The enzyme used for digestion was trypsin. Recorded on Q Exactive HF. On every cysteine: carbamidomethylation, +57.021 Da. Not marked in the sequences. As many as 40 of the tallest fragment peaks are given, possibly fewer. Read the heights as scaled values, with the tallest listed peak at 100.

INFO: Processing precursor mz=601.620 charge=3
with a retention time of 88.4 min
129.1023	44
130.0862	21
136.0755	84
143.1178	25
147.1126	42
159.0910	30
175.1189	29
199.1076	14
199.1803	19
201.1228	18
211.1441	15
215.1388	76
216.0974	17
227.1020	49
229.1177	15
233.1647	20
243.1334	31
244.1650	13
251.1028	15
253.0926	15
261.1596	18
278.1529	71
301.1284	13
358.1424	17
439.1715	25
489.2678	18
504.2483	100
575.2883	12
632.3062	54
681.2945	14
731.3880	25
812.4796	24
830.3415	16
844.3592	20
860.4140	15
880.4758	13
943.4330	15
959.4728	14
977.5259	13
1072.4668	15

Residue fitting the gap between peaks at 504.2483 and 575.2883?
Spacing 71.0400 -> alanine (A), residue mass 71.0371.

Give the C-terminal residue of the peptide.
Lysine, written K.

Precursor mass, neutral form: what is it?
Computed: 1801.838 Da. Method: (m/z − 1.00728) × 3.

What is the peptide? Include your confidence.
LEWDHYVEVGAPEMK
Certainty: confident, 99%

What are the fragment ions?
504.2483 y4, 136.0755 Imm-Y, 215.1388 a2, 278.1529 y2, 632.3062 y6, 227.1020 internal-PE, 129.1023 y1-H2O, 147.1126 y1, 243.1334 b2, 159.0910 Imm-W, 439.1715 internal-WDH, 731.3880 y7, 130.0862 y1-NH3, 844.3592 b6, 201.1228 internal-VE-CO, 358.1424 internal-PEM, 860.4140 y8, 1072.4668 b8, 943.4330 b7, 253.0926 internal-DH, 229.1177 internal-VE, 199.1076 internal-PE-CO, 681.2945 b5, 959.4728 y9, 301.1284 internal-HY, 575.2883 y5

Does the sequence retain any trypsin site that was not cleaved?
None.

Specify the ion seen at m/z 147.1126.
m/z 147.1126 is due to y1, that is, the last residue (K), charge 1+.